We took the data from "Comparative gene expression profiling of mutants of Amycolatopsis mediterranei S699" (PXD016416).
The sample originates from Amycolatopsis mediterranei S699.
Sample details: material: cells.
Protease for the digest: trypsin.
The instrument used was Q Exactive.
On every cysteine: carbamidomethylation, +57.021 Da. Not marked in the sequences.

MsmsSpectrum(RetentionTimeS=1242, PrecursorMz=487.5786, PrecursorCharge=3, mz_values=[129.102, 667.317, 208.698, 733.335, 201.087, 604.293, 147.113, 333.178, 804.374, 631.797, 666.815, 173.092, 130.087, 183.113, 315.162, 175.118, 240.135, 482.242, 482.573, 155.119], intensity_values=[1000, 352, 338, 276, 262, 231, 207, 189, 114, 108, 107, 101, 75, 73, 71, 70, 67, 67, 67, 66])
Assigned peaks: 147.113 -> y1 +K | 333.178 -> y3 +GE | 604.293 -> y6 +AAE | 733.335 -> y7 +E | 804.374 -> y8 +A | 666.815 -> y13++ | 129.102 -> y1-H2O | 130.087 -> y1-NH3 | 315.162 -> y3-H2O | 183.113 -> b2-NH3
Best candidate: KAEAEKAEAAEGEK
Reliability: 90%
Modifications: none; Formula: C60H101N17O25; Theoretical neutral mass: 1459.7155 Da; Matched intensity: 61%; Bond coverage: 6 of 13; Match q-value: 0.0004; Observed mass: 1459.714 Da